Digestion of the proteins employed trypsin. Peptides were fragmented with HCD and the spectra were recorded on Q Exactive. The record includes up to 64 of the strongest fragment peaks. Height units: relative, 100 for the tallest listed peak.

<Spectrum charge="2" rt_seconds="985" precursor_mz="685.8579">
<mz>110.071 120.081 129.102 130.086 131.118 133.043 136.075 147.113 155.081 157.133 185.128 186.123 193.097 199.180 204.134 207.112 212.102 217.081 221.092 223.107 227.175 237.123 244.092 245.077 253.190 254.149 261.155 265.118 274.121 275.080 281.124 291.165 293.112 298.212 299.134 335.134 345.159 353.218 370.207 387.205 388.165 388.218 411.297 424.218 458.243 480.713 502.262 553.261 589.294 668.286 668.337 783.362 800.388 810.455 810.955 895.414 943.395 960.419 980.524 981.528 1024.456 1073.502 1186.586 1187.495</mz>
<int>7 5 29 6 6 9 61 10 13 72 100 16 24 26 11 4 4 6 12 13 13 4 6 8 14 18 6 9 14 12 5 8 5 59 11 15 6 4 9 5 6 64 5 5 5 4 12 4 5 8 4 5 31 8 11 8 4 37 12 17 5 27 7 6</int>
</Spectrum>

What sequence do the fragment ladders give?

At charge 2+, a precursor m/z of 685.8579 gives a neutral mass of 1369.701 Da.

Beginning at water plus a proton (19.018), read the y ions from the C-terminus:
y1 147.113: +128.095 = K
y2 204.134: +57.021 = G
y3 291.165: +87.031 = S
y4 388.218: +97.053 = P
y5 502.262: +114.044 = N
y6 589.294: +87.032 = S
y8 800.388: +211.094 = tentatively N + P, order unknown
y9 960.419: +160.031 = C(+57.02)
y10 1073.502: +113.083 = L/I
y11 1186.586: +113.084 = L/I
Mass difference, last y ion to MH+: 184.12 = tentatively A + L/I, order unknown

b ladder as read from the N-terminus, with a proton (1.007) as the base:
b2 185.128: +184.121 = tentatively A + L/I, order unknown
b3 298.212: +113.084 = L/I
b4 411.297: +113.085 = L/I

Reading, N- to C-terminus: <gap 184.121>LLC(+57.02)<gap 211.094>SNPSGK (unresolved stretches are given as masses). Any L could be I.

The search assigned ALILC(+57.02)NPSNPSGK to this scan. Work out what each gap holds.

- AL: calculated 184.121, observed 184.121
- NP: calculated 211.096, observed 211.094
Total: 1369.702 Da calculated, 1369.701 Da from the precursor.

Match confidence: 0.99
Fragment annotation:
129.10,y1-H2O
130.09,y1-NH3
133.04,C(cam) immonium
147.11,y1
157.13,a2
185.13,b2
186.12,y2-H2O
199.18,int LI-CO
204.13,y2
212.10,int NP
227.18,int LI
274.12,int LC(+57.02)
275.08,int C(+57.02)N
281.12,int NPS-H2O
291.17,y3
298.21,b3
299.13,int NPS
370.21,y4-H2O
387.21,int ILC(+57.02)
388.17,int LC(+57.02)N
388.22,y4
411.30,b4
480.71,y9^2
502.26,y5
589.29,y6
668.34,b6-NH3
783.36,y8-NH3
800.39,y8
943.40,y9-NH3
960.42,y9
1073.50,y10
1186.59,y11